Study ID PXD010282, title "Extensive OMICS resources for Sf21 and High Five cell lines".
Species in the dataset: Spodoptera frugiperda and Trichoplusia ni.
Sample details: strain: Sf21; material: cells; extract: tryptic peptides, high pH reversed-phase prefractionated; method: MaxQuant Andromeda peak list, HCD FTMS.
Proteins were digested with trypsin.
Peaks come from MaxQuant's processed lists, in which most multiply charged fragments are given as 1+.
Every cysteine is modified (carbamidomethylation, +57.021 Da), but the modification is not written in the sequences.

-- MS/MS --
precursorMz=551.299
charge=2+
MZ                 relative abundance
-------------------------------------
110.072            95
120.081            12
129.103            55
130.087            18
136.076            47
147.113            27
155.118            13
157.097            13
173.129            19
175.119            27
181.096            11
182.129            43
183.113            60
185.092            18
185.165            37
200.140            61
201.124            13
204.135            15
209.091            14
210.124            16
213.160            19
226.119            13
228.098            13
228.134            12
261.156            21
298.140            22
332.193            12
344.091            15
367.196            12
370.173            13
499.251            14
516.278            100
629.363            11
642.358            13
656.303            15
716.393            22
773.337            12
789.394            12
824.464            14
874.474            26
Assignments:
y1 +K: 147.113
y2 +N: 261.156
y3 +A: 332.193
y5 +PS: 516.278
y6 +L: 629.363
y7 +S: 716.393
b2 +QV: 228.134
y1-H2O: 129.103
y1-NH3: 130.087
y5-NH3: 499.251
b2-H2O: 210.124
b3-NH3: 298.140
a2: 200.140
int(PSAN): 370.173
Proposed peptide: QVSASLPSANK 0.99
Molecular formula: C46H80N14O17
Theoretical neutral mass: 1100.5826 Da
Bond coverage: 7 of 10
Protein's organism: Spodoptera frugiperda
Precursor neutral mass: 1100.583 Da
Order not fixed by the main ion series: Q1-V2, S3-A4, P7-S8